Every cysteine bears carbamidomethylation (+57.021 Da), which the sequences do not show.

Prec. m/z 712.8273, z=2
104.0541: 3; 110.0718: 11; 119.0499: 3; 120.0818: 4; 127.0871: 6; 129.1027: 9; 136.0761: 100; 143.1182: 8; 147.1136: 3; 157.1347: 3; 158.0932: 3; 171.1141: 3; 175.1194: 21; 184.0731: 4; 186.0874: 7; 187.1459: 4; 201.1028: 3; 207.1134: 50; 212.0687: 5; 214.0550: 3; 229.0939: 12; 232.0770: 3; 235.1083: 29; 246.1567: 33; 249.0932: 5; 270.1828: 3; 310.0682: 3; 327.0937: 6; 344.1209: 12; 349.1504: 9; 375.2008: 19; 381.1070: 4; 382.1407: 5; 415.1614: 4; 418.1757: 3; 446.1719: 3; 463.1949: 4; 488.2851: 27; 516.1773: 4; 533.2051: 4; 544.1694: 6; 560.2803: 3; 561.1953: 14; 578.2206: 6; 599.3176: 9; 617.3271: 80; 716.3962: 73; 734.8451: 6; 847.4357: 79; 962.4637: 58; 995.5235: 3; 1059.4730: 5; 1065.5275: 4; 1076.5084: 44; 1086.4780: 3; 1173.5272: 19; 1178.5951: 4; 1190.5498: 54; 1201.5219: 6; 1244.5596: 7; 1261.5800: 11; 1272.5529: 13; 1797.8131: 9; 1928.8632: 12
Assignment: YANNDMVELEAR
Match confidence: 99%
Lower-ranked matches: n/a
Modifications: none; Monoisotopic mass: 1423.6402 Da; Cleavages seen: 11 of 11; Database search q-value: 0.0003; Order not shown by the fragments: none
Peak identities:
104.0541: 3 (imm M); 110.0718: 11 (unassigned); 119.0499: 3 (unassigned); 120.0818: 4 (unassigned); 127.0871: 6 (unassigned); 129.1027: 9 (unassigned); 136.0761: 100 (imm Y); 143.1182: 8 (unassigned); 147.1136: 3 (unassigned); 157.1347: 3 (unassigned); 158.0932: 3 (y1-NH3); 171.1141: 3 (unassigned); 175.1194: 21 (y1); 184.0731: 4 (unassigned); 186.0874: 7 (AN internal); 187.1459: 4 (unassigned); 201.1028: 3 (unassigned); 207.1134: 50 (a2); 212.0687: 5 (unassigned); 214.0550: 3 (unassigned); 229.0939: 12 (NN internal); 232.0770: 3 (unassigned); 235.1083: 29 (b2); 246.1567: 33 (y2); 249.0932: 5 (unassigned); 270.1828: 3 (unassigned); 310.0682: 3 (unassigned); 327.0937: 6 (unassigned); 344.1209: 12 (NND internal); 349.1504: 9 (b3); 375.2008: 19 (y3); 381.1070: 4 (unassigned); 382.1407: 5 (unassigned); 415.1614: 4 (ANND internal); 418.1757: 3 (unassigned); 446.1719: 3 (b4-NH3); 463.1949: 4 (b4); 488.2851: 27 (y4); 516.1773: 4 (unassigned); 533.2051: 4 (unassigned); 544.1694: 6 (unassigned); 560.2803: 3 (unassigned); 561.1953: 14 (b5-NH3); 578.2206: 6 (b5); 599.3176: 9 (y5-H2O); 617.3271: 80 (y5); 716.3962: 73 (y6); 734.8451: 6 (unassigned); 847.4357: 79 (y7); 962.4637: 58 (y8); 995.5235: 3 (unassigned); 1059.4730: 5 (y9-NH3); 1065.5275: 4 (unassigned); 1076.5084: 44 (y9); 1086.4780: 3 (unassigned); 1173.5272: 19 (y10-NH3); 1178.5951: 4 (unassigned); 1190.5498: 54 (y10); 1201.5219: 6 (unassigned); 1244.5596: 7 (y11-NH3); 1261.5800: 11 (y11); 1272.5529: 13 (unassigned); 1797.8131: 9 (unassigned); 1928.8632: 12 (unassigned)

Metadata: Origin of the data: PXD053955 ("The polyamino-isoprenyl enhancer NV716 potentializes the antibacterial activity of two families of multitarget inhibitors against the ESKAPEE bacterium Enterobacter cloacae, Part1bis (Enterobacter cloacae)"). Sample organism: Enterobacter cloacae. Protease for the digest: trypsin. Instrument of acquisition: Q Exactive Plus. Where isotope peaks gave a fragment's charge, it was converted to its singly charged m/z.